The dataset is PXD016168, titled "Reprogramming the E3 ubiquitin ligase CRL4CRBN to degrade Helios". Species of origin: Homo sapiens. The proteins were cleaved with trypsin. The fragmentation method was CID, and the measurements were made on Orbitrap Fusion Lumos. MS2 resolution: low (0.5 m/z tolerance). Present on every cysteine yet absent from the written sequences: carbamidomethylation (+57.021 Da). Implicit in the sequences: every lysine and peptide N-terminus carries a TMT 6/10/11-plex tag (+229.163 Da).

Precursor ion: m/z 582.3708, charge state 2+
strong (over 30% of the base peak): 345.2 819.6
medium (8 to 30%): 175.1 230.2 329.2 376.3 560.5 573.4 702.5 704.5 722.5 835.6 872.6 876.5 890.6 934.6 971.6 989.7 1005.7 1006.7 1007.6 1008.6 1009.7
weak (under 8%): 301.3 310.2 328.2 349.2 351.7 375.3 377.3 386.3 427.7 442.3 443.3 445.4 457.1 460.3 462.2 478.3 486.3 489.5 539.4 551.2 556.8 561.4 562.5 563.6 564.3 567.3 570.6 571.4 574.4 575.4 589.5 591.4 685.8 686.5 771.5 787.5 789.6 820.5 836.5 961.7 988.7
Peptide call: VLFLSTVR
ID confidence: very high, 99%
Modifications: only the fixed ones
Formula: C52[13C]4H95N12[15N]O13
Precursor error: -0.5 ppm
Backbone bonds with an ion: 7 of 7
Protein's organism: Homo sapiens
Precursor neutral mass: 1162.727 Da
Order not fixed by the main ion series: none
Peak labels: 175.1: y_1, 301.3: a_1, 329.2: b_1, 375.3: y_3, 442.3: b_2, 443.3: b_2+i, 462.2: y_4, 571.4: b_3-H2O, 573.4: precursor-H2O²⁺, 575.4: y_5, 589.5: b_3, 702.5: b_4, 704.5: y_6-H2O, 722.5: y_6, 771.5: b_5-H2O, 789.6: b_5, 835.6: y_7, 836.5: y_7+i, 872.6: b_6-H2O, 890.6: b_6, 961.7: a_7, 971.6: b_7-H2O, 989.7: b_7